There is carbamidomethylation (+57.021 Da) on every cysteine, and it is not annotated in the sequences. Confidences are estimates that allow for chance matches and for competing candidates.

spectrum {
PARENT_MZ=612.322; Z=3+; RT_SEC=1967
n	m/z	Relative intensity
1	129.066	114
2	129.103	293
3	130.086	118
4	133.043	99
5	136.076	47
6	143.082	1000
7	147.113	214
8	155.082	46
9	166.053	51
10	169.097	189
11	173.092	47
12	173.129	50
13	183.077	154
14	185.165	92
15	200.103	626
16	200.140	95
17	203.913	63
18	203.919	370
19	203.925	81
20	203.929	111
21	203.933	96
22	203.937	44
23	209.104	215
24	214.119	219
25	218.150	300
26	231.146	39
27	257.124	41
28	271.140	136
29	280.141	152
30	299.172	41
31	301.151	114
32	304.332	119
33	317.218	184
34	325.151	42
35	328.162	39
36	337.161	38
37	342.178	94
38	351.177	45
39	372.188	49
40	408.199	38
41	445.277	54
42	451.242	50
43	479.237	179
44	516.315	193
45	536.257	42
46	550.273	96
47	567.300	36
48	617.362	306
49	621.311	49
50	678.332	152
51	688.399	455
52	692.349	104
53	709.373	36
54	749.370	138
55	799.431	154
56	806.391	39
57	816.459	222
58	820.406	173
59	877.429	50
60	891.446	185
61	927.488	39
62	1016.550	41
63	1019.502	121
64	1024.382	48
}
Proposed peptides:
1. AAAQAAHAQAQQATAQVAK (99%)
Elemental formula: C76H127N27O26 | Monoisotopic mass: 1833.9446 Da | Intensity explained: 70% | Backbone bonds with an ion: 15 of 18 | Order not fixed by the main ion series: A5-H7
Marked peaks:
| m/z | ion |
|---|---|
| 129.103 | y1-H2O |
| 130.086 | y1-NH3 |
| 143.082 | b2 |
| 147.113 | y1 |
| 155.082 | int(AT-H2O) |
| 173.092 | int(AT) |
| 200.103 | int(AQ) |
| 200.140 | y2-H2O |
| 209.104 | int(AH) |
| 214.119 | b3 |
| 218.150 | y2 |
| 257.124 | int(QQ) |
| 271.140 | int(AAQ) |
| 280.141 | int(AAH) |
| 299.172 | int(AQV) |
| 301.151 | int(QAT) |
| 317.218 | y3 |
| 325.151 | b4-NH3 |
| 328.162 | int(QAQ) |
| 337.161 | int(HAQ) |
| 342.178 | b4 |
| 351.177 | int(AAHA) |
| 372.188 | int(QATA) |
| 408.199 | int(QAAH) |
| 445.277 | y4 |
| 516.315 | y5 |
| 617.362 | y6 |
| 621.311 | b7 |
| 688.399 | y7 |
| 692.349 | b8 |
| 799.431 | y8-NH3 |
| 816.459 | y8 |
| 820.406 | b9 |
| 891.446 | b10 |
| 927.488 | y9-NH3 |
| 1019.502 | b11 |

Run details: Cleaved with trypsin. Recorded on Q Exactive.